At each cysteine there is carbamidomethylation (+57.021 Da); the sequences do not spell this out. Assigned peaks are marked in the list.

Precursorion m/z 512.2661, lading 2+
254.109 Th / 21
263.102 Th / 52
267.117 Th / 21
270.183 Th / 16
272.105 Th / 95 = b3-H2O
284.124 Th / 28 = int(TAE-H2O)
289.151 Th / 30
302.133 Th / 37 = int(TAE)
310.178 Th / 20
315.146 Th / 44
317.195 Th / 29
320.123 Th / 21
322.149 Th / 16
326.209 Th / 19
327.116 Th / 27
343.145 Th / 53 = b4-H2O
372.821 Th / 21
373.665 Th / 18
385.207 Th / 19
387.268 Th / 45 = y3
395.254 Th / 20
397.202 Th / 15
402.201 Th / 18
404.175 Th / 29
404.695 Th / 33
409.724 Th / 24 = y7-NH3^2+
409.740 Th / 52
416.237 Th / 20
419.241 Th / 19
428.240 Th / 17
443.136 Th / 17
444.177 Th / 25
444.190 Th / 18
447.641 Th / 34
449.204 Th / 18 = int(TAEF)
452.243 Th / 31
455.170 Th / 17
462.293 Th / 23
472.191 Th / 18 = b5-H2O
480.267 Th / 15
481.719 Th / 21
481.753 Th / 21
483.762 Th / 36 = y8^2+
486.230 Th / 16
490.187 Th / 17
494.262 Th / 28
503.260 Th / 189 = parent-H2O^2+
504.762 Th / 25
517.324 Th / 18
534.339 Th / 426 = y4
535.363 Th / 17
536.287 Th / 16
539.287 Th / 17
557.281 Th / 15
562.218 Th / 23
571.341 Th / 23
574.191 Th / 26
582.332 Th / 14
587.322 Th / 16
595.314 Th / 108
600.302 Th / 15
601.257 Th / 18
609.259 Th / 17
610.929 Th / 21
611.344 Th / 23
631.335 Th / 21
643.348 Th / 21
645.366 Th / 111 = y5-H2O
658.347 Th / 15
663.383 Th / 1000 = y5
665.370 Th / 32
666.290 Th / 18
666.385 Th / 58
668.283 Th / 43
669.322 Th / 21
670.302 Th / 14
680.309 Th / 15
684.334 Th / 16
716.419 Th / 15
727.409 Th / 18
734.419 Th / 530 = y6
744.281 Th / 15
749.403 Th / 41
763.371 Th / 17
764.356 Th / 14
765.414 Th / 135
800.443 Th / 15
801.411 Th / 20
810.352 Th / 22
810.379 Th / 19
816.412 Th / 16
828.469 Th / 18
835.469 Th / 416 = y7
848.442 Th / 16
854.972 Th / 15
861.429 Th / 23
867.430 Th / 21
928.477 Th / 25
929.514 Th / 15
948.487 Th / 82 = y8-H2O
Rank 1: GMTAEFLVR - 0.99
PTMs: none
Molecular formula: C45H74N12O13S
Backbone bonds with an ion: 6 of 8
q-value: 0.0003
Protein: Quinone oxidoreductase (qor, A0A0H3CEK4)
Position in protein: 122-130
Species: Caulobacter vibrioides
Order not shown by the fragments: L7-R9

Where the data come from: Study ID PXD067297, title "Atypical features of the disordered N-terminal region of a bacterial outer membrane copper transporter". Origin (species): Caulobacter vibrioides NA1000. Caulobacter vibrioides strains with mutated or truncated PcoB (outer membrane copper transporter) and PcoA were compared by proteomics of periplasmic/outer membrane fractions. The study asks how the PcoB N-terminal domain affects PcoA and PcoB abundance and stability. Experimental condition: strain: NA1000; medium: PYE. Peptides were generated by digestion with trypsin. Instrument = timsTOF Pro.